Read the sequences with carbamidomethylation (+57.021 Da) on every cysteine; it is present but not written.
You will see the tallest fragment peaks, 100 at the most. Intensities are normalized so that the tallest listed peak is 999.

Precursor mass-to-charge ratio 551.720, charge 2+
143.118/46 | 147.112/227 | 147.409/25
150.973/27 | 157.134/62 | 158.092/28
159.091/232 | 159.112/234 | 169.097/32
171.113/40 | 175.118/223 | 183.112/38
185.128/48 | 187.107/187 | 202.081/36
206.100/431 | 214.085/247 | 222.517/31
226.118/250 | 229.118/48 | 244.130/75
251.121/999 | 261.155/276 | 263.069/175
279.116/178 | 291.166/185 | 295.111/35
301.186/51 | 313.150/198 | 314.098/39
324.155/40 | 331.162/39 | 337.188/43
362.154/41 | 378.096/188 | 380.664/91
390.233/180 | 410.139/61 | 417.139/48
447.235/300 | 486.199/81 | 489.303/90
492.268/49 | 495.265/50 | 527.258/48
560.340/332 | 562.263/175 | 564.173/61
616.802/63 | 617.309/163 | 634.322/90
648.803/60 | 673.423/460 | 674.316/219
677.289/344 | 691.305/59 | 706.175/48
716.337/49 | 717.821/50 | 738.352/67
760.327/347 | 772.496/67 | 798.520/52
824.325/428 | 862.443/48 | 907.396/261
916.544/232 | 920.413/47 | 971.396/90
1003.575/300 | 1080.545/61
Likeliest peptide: MFM[Oxidation]DDWNK, secure
Monoisotopic mass: 1101.4260 Da
Matched intensity: 43%
Neutral mass: 1101.425 Da
Order taken from the database: none
Fragment assignments: 147.112 is y1+, 261.155 is y2+, 447.235 is y3+, 562.263 is y4+, 677.289 is y5+, 824.325 is y6+, 971.396 is y7+, 486.199 is y7++, 279.116 is b2+, 244.130 is y2-NH3+, 760.327 is y6-CH4SO+, 907.396 is y7-CH4SO+, 362.154 is b3-CH4SO+, 251.121 is a2+, 378.096 is int(M[Oxidation]DD), 410.139 is int(FM[Oxidation]D), 417.139 is int(DDW), 564.173 is int(M[Oxidation]DDW), 159.091 is Imm-W

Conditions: The protease used was trypsin. Peptides were fragmented with HCD.